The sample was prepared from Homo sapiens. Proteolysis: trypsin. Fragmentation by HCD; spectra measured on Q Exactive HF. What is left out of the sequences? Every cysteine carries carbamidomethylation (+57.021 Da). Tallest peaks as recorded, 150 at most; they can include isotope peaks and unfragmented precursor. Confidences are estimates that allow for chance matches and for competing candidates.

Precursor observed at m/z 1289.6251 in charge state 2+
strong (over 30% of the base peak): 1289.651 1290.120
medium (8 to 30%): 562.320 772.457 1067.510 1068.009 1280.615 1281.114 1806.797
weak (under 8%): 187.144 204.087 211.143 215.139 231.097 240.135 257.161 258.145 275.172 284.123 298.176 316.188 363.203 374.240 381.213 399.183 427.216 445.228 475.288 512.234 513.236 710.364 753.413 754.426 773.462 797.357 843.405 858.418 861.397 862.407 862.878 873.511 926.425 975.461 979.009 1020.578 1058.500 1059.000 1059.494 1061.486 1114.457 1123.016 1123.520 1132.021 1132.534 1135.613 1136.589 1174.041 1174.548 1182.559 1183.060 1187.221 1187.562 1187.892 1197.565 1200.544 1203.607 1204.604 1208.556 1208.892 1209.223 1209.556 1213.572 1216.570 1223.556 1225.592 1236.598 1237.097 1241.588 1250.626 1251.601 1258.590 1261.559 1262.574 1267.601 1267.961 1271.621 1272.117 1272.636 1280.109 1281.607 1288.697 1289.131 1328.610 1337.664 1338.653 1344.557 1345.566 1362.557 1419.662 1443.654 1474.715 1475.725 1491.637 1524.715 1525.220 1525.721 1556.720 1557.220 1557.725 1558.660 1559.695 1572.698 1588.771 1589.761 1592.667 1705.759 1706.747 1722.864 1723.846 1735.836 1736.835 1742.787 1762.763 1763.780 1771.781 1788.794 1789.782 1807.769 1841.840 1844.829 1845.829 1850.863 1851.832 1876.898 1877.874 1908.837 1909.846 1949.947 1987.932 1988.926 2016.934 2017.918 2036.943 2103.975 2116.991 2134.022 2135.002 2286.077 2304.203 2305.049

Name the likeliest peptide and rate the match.
#1 TLTEPSVDFNHSDDFTPISTVQK 0.99

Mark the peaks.
275.17 y2 +QK | 374.24 y3 +V | 475.29 y4 +T | 562.32 y5 +S | 772.46 y7 +PI | 873.51 y8 +T | 1020.58 y9 +F | 1135.61 y10 +D | 1250.63 y11 +D | 1337.66 y12 +S | 1474.72 y13 +H | 1588.77 y14 +N | 1735.84 y15 +F | 1850.86 y16 +D | 1949.95 y17 +V | 975.46 y17^2 | 2036.94 y18 +S | 2134.02 y19 +P | 1067.51 y19^2 | 1132.02 y20^2 +E | 1182.56 y21^2 +T | 215.14 b2 +TL | 316.19 b3 +T | 445.23 b4 +E | 843.41 b8 | 1241.59 b11 +FNH | 1328.61 b12 +S | 1443.65 b13 +D | 1558.66 b14 +D | 1705.76 b15 +F | 1806.80 b16 +T | 2016.93 b18 +PI | 2103.98 b19 +S | 1216.57 b22^2 +TVQ | 257.16 y2-H2O | 258.15 y2-NH3 | 2116.99 y19-NH3 | 1058.50 y19-H2O^2 | 1123.02 y20-H2O^2 | 1174.04 y21-NH3^2 | 298.18 b3-H2O | 427.22 b4-H2O | 710.36 b7-H2O | 1223.56 b11-H2O | 1788.79 b16-H2O | 2286.08 b21-H2O | 187.14 a2 | 1988.93 a18 | 1280.62 prec-H2O^2 | 211.14 internal PI | 231.10 internal TE | 773.46 y7+i | 1059.00 y19-H2O^2+i | 1059.49 y19-H2O^2+2i | 1068.01 y19^2+i | 1123.52 y20-H2O^2+i | 1174.55 y21-NH3^2+i | 1183.06 y21^2+i | 1281.11 prec-H2O^2+i | 1281.61 prec-H2O^2+2i | 1475.73 y13+i | 1589.76 y14+i | 1736.84 y15+i | 1789.78 b16-H2O+i

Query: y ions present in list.
y2, y3, y4, y5, y7, y8, y9, y10, y11, y12, y13, y14, y15, y16, y17, y18, y19, y20 and y21.

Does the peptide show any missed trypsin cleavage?
It has none.